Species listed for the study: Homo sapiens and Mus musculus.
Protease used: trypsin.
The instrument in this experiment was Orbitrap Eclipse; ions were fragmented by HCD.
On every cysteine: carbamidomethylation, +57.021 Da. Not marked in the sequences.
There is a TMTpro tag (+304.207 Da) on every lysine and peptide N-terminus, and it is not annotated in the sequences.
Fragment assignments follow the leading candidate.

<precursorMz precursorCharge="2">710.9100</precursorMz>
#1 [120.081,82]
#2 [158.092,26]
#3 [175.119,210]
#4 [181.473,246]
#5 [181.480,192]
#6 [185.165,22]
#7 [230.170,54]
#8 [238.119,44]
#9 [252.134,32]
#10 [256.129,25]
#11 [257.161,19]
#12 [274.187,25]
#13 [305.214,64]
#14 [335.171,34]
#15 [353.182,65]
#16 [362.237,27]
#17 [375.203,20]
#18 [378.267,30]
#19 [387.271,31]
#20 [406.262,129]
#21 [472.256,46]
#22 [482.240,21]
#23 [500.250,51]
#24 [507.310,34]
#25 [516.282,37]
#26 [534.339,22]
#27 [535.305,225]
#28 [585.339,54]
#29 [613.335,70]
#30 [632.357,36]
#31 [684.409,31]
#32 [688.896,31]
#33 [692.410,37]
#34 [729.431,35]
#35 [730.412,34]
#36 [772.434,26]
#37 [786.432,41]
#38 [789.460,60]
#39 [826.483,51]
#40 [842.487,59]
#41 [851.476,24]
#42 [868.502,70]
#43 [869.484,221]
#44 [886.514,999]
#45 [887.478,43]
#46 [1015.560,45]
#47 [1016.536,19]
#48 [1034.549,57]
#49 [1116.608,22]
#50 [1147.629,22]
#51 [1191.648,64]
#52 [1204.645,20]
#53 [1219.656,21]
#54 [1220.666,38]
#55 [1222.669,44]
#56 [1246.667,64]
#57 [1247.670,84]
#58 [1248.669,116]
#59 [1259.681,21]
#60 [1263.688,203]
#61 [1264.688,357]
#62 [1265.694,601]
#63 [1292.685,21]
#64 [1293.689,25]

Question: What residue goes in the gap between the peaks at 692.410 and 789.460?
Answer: The match is proline (P): gap 97.050, residue mass 97.053.

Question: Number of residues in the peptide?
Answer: 10 residues.

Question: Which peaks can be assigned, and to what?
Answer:
- 120.081: immonium F
- 158.092: y1-NH3
- 175.119: y1
- 238.119: int PGT-H2O
- 252.134: int PPG
- 256.129: int PGT
- 257.161: y2-NH3
- 274.187: y2
- 305.214: tag ion
- 353.182: int PPGT
- 378.267: a1
- 387.271: y3
- 406.262: b1
- 500.250: int PPGTF
- 507.310: a2
- 516.282: int PGTFL
- 534.339: y4
- 535.305: b2
- 613.335: int PPGTFL
- 632.357: b3
- 692.410: y6
- 772.434: y7-NH3
- 786.432: b5
- 789.460: y7
- 868.502: y8-H2O
- 886.514: y8
- 887.478: b6
- 1015.560: y9
- 1016.536: b7-H2O
- 1034.549: b7
- 1147.629: b8

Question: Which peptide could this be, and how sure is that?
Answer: TEPPGTFLVR
Certainty: 99%

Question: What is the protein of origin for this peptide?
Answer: Ras and Rab interactor 1 (RIN1, Q13671, Homo sapiens), residues 85 to 94 (not unique: other genes encoding it, 1).

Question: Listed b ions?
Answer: b1, b2, b3, b5, b6, b7 and b8.

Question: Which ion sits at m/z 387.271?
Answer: The peak at m/z 387.271 belongs to y3, i.e. the last 3 residues (LVR), charge 1+.

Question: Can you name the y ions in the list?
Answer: y1, y2, y3, y4, y6, y7, y8 and y9.